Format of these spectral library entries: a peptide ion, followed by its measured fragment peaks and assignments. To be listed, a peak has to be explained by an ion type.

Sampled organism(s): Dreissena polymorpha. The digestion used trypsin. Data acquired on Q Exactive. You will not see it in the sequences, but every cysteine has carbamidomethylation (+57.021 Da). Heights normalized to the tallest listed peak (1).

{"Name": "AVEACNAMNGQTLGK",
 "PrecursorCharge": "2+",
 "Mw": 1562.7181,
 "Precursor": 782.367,
 "productMz": [129.10,130.09,133.04,143.12,147.11,171.11,183.08,186.12,201.09,204.13,232.07,275.08,300.15,317.22,343.11,346.12,361.11,371.19,417.15,418.27,603.35,848.43,919.46,1016.48,1033.51,1193.54,1264.57],
 "intensity": [0.56,0.13,0.23,1.00,0.18,0.95,0.06,0.08,0.07,0.47,0.05,0.07,0.43,0.17,0.14,0.16,0.05,0.13,0.07,0.29,0.36,0.49,0.30,0.06,0.35,0.27,0.20],
 "ion": ["y1-H2O","y1-NH3","imm(C(cam))","a2","y1","b2","internal EA-H2O","y2-H2O","internal EA","y2","internal AC","internal CN","b3","y3","internal EAC-H2O","internal ACN","internal EAC","b4","internal ACNA","y4","y6","y8","y9","y10-NH3","y10","y11","y12"]}
Probability correct: 0.99

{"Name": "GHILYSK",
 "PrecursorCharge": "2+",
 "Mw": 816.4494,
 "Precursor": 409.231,
 "productMz": [60.05,84.08,86.10,101.11,110.07,129.10,130.09,136.08,147.11,167.09,195.09,216.13,234.14,308.17,380.72,397.21,421.26,510.29,623.38],
 "intensity": [0.02,0.61,0.53,0.02,0.18,1.00,0.20,0.12,0.21,0.12,0.41,0.02,0.11,0.13,0.02,0.09,0.02,0.02,0.02],
 "ion": ["imm(S)","imm(K-NH3)","imm(L/I)","imm(K)","imm(H)","y1-H2O","y1-NH3","imm(Y)","y1","a2","b2","y2-H2O","y2","b3","y6++","y3","b4","y4","y5"]}
Probability correct: 0.99

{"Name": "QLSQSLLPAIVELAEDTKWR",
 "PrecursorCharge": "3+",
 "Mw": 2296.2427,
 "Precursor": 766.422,
 "productMz": [169.10,173.13,175.12,198.09,201.12,214.15,216.10,224.14,225.12,229.12,242.15,282.18,285.12,303.13,311.17,312.15,329.18,361.20,381.25,416.21,510.30,527.24,590.34,639.35,680.37,705.37,752.43,764.41,770.44,820.95,821.46,834.41,905.45,920.52,1018.53,1033.60,1129.56,1147.57,1246.64,1527.82,1640.89],
 "intensity": [0.38,0.09,0.25,0.13,0.21,0.62,0.32,0.09,0.14,0.10,0.21,0.46,0.16,0.11,0.19,0.12,0.22,0.15,0.13,0.08,0.20,0.12,0.38,0.13,0.08,0.23,0.32,0.70,0.09,0.15,0.20,0.42,0.81,0.28,0.54,0.15,0.11,0.70,0.70,1.00,0.08],
 "ion": ["internal PA","internal LS-CO","y1","internal SQ-H2O","internal LS","a2","internal SQ","b2-H2O","b2-NH3","internal VE","b2","internal LPA","internal SQS-H2O","internal SQS","b3-H2O","b3-NH3","b3","y2","internal PAIV","internal LSQS","internal PAIVE","b5-NH3","y4","b6-H2O","y11++","y5","b7-H2O","y13++","b7","y14++","y14++ M+1","y6","y7","b9-H2O","y8","b10-H2O","y9-H2O","y9","y10","y13","y14"]}
Probability correct: 0.99

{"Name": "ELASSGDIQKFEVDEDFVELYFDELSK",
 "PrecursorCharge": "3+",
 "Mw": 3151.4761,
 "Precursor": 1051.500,
 "productMz": [225.12,229.12,234.15,235.11,243.13,245.08,257.16,263.10,277.12,296.16,314.17,347.12,347.23,358.16,360.10,376.19,383.19,392.15,426.17,458.26,459.17,476.27,491.21,555.21,591.30,642.27,660.29,738.37,755.35,773.37,882.41,901.43,1014.51,1125.55,1143.56,1158.58,1176.59,1242.62,1287.63,1288.61,1305.62,1386.68,1389.69,1404.71,1504.70,1745.80,1748.78,1763.79],
 "intensity": [0.15,0.12,0.34,0.09,0.50,0.30,0.10,0.13,0.12,0.21,0.12,0.10,0.22,0.13,0.33,0.11,0.14,0.21,0.18,0.12,0.15,0.33,0.09,0.09,0.38,0.14,0.09,0.68,0.14,0.10,0.12,1.00,0.63,0.16,0.98,0.16,0.13,0.47,0.16,0.10,0.21,0.12,0.20,0.14,0.14,0.10,0.13,0.11],
 "ion": ["b2-H2O","internal DI","y2","internal DF-CO","b2","internal DE","internal QK","internal DF","internal FE","b3-H2O","b3","internal SSGD","y3","internal DEL","internal DED","internal FEV","b4-H2O","internal EDF","internal YFD","y4-H2O","internal VDED","y4","internal FEVD","internal YFDE","y5","b7-H2O","b7","y6","b8-H2O","b8","b16++","b9","y8","y9-H2O","y9","b11-H2O","b11","y10","b12-H2O","b12-NH3","b12","b13-H2O","y11","b13","y12","b16-H2O","y14","b16"]}
Probability correct: 0.99

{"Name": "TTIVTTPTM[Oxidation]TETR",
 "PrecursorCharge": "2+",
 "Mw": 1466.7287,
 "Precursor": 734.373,
 "productMz": [129.11,175.12,185.09,201.12,203.10,215.14,276.16,298.18,316.19,405.21,426.20,506.26,787.39,851.39,888.44,952.44,989.49,1053.49,1088.56,1152.55],
 "intensity": [0.06,0.21,0.50,0.16,0.41,0.07,0.17,1.00,0.22,0.05,0.05,0.05,0.73,0.71,0.27,0.24,0.73,0.44,0.30,0.25],
 "ion": ["imm(R)","y1","b2-H2O","internal VT","b2","internal TI","y2","b3-H2O","b3","y3","y7++","y4","y7-CH4SO","y7","y8-CH4SO","y8","y9-CH4SO","y9","y10-CH4SO","y10"]}
Probability correct: 0.99

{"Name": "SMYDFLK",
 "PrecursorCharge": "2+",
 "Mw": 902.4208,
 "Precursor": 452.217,
 "productMz": [84.08,86.10,104.05,120.08,129.10,130.09,136.08,147.11,191.08,219.08,235.11,242.19,251.10,260.20,263.10,279.10,407.27,410.14,426.16,522.29,685.35],
 "intensity": [0.23,0.94,0.16,0.60,0.27,0.15,0.33,0.37,1.00,0.14,0.03,0.05,0.04,0.25,0.04,0.38,0.26,0.04,0.48,0.19,0.56],
 "ion": ["imm(K-NH3)","imm(L/I)","imm(M)","imm(F)","y1-H2O","y1-NH3","imm(Y)","y1","a2","b2","internal DF-CO","y2-H2O","internal YD-CO","y2","internal DF","internal YD","y3","internal MYD","internal YDF","y4","y5"]}
Probability correct: 0.99